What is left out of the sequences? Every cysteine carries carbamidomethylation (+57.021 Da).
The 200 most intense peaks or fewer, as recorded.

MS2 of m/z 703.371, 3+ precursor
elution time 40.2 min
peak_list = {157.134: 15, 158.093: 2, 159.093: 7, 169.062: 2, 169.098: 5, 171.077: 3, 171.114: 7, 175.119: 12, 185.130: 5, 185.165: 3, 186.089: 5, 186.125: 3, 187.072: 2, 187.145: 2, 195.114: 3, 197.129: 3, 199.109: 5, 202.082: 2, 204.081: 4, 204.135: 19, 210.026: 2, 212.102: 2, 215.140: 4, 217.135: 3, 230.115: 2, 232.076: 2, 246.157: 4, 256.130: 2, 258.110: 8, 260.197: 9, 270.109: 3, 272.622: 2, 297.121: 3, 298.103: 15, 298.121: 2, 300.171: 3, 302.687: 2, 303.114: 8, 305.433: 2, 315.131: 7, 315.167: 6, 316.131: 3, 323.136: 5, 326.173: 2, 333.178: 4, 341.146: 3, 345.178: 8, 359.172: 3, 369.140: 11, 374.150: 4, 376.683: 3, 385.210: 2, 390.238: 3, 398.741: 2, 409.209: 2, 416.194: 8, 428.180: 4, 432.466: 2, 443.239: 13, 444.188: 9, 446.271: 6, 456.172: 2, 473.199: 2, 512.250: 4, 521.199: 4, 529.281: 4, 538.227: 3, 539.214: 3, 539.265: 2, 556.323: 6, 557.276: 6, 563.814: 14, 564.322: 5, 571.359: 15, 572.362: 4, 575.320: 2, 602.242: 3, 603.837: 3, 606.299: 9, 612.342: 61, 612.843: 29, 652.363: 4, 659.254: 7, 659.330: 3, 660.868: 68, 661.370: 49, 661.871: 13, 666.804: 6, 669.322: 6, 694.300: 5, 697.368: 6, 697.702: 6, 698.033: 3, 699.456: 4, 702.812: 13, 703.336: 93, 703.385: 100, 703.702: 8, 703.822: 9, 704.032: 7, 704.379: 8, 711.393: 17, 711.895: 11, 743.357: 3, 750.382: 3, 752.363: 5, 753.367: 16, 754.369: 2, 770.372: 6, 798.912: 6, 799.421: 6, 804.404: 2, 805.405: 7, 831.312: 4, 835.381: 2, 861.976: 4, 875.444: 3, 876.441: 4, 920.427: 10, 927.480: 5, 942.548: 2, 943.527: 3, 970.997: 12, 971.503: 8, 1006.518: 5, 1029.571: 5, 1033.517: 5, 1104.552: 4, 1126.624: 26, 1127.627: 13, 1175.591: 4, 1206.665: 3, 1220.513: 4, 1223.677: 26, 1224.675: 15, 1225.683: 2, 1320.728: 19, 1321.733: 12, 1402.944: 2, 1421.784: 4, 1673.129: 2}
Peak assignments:
| m/z | ion |
|---|---|
| 175.119 | y1 |
| 571.359 | y5 |
| 699.456 | y6 |
| 942.548 | y8 |
| 1029.571 | y9 |
| 1126.624 | y10 |
| 563.814 | y10++ |
| 1223.677 | y11 |
| 612.342 | y11++ |
| 1320.728 | y12 |
| 660.868 | y12++ |
| 1421.784 | y13 |
| 711.393 | y13++ |
| 861.976 | y16++ |
| 186.089 | b2 |
| 315.131 | b3 |
| 473.199 | b5 |
| 603.837 | y11-NH3++ |
| 652.363 | y12-NH3++ |
| 169.062 | b2-NH3 |
| 297.121 | b3-H2O |
| 298.103 | b3-NH3 |
| 369.140 | b4-NH3 |
| 456.172 | b5-NH3 |
| 669.322 | b7-H2O |
| 770.372 | b8-H2O |
| 158.093 | a2 |
| 697.368 | precursor-H2O+++ |
| 171.114 | int TP-CO |
| 187.072 | int GE |
| 187.145 | int TI-CO |
| 195.114 | int PP |
| 197.129 | int TI-H2O |
| 199.109 | int TP |
| 202.082 | int SN |
| 215.140 | int TI |
| 258.110 | int GEA |
| 428.180 | int PSNE |
| 572.362 | y5 iso1 |
| 612.843 | y11++ iso1 |
| 661.370 | y12++ iso1 |
| 661.871 | y12++ iso2 |
| 697.702 | precursor-H2O+++ iso1 |
| 698.033 | precursor-H2O+++ iso2 |
| 711.895 | y13++ iso1 |
| 1127.627 | y10 iso1 |
| 1224.675 | y11 iso1 |
| 1225.683 | y11 iso2 |
| 1321.733 | y12 iso1 |
Best hit: QGEASTITPPPSNEKPTVVR
How sure: 99%
Calculated mass: 2107.0909 Da | Organism: Chlamydomonas reinhardtii | Observed mass: 2107.091 Da | Order not shown by the fragments: Q1-G2, T6-I7, N13-E14, P16-V19

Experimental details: Sampled organism(s): Chlamydomonas reinhardtii. Digestion of the proteins employed trypsin. Spectra from Orbitrap Exploris 480.